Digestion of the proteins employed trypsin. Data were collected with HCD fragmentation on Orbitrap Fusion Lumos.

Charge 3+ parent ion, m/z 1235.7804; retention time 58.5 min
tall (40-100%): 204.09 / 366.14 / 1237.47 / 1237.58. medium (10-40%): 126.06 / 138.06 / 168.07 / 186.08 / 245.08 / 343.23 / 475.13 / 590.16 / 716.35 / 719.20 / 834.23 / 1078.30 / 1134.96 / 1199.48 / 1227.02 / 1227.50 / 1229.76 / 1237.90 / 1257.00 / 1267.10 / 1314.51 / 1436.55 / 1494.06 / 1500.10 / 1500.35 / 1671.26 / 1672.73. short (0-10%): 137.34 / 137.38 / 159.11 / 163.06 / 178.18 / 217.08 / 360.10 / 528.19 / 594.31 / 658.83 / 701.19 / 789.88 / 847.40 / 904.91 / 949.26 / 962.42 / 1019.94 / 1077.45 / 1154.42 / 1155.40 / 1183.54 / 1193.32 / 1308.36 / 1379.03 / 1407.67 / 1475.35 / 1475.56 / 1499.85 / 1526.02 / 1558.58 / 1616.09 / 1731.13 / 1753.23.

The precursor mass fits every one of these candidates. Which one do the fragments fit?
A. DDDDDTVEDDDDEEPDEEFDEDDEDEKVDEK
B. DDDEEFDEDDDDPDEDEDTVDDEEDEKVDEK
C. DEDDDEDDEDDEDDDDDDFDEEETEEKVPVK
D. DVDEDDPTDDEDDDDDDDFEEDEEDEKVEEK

Which one? C, DEDDDEDDEDDEDDDDDDFDEEETEEKVPVK. Match counts for b and y ions: 0 for A, 2 for B, 30 for C and 0 for D.

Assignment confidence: 99%
Peak assignments:
- 343.23: y3+ +PVK
- 594.31: y10++
- 658.83: y11++ +E
- 716.35: y12++ +D
- 789.88: y13++ +F
- 847.40: y14++ +D
- 904.91: y15++ +D
- 962.42: y16++ +D
- 1019.94: y17++ +D
- 1077.45: y18++ +D
- 1134.96: y19++ +D
- 1199.48: y20++ +E
- 1257.00: y21++ +D
- 1314.51: y22++ +D
- 1379.03: y23++ +E
- 1436.55: y24++ +D
- 1494.06: y25++ +D
- 1558.58: y26++ +E
- 1616.09: y27++ +D
- 1731.13: y29++ +DD
- 1154.42: y29+++
- 245.08: b2+ +DE
- 360.10: b3+ +D
- 475.13: b4+ +D
- 590.16: b5+ +D
- 719.20: b6+ +E
- 834.23: b7+ +D
- 949.26: b8+ +D
- 1078.30: b9+ +E
- 1193.32: b10+ +D
- 1308.36: b11+ +D
- 701.19: b6-H2O+
- 217.08: a2+
- 1229.76: parent-H2O+++